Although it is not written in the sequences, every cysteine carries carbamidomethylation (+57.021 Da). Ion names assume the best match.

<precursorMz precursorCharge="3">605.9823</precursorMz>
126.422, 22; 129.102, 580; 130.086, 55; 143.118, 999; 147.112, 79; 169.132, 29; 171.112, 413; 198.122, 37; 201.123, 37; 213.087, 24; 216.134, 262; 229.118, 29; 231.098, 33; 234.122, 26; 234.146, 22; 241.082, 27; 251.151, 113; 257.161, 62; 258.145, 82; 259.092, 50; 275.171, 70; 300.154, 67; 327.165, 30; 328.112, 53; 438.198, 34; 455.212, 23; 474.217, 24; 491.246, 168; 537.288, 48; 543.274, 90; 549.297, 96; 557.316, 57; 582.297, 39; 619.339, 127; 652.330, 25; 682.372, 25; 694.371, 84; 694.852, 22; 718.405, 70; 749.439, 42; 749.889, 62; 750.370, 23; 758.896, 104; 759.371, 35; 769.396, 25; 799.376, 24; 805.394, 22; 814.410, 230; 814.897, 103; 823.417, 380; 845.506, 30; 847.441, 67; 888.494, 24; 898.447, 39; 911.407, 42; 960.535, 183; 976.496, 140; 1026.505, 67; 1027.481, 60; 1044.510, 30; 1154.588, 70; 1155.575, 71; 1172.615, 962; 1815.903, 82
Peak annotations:
- 147.112: y1
- 275.171: y2
- 491.246: y4
- 619.339: y5
- 718.405: y6
- 847.441: y7
- 976.496: y8
- 1172.615: y10
- 694.371: y12^2
- 758.896: y13^2
- 823.417: y14^2
- 171.112: b2
- 300.154: b3
- 129.102: y1-H2O
- 130.086: y1-NH3
- 257.161: y2-H2O
- 258.145: y2-NH3
- 474.217: y4-NH3
- 1155.575: y10-NH3
- 749.889: y13-H2O^2
- 814.410: y14-H2O^2
- 814.897: y14-NH3^2
- 143.118: a2
- 198.122: internal SK-H2O
- 201.123: internal VE-CO
- 216.134: internal SK
- 229.118: internal VE
- 231.098: internal EE-CO
- 241.082: internal EE-H2O
- 259.092: internal EE
- 455.212: internal PVEE
- 682.372: internal PVEEVK
Best hit: AVEESKPVEEVKSEQK
Confidence: confident
Close rivals: none
Precursor mass error: -0.6 ppm
Explained intensity: 78%
Cleavages seen: 11 of 15
Protein: Uncharacterized protein (SMACR_03978, A0A8S9A0S3)
Protein positions: 727-742
Measured neutral mass: 1814.925 Da

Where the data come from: Organism(s): Sordaria macrospora. Sample details: strain: R19027 (wild type); genotype: wild type; genome: PRJNA391581; material: mycelium; time: 7 days; medium: BMM liquid medium; method: trypsin digestion, pH 8. For digestion, trypsin was used.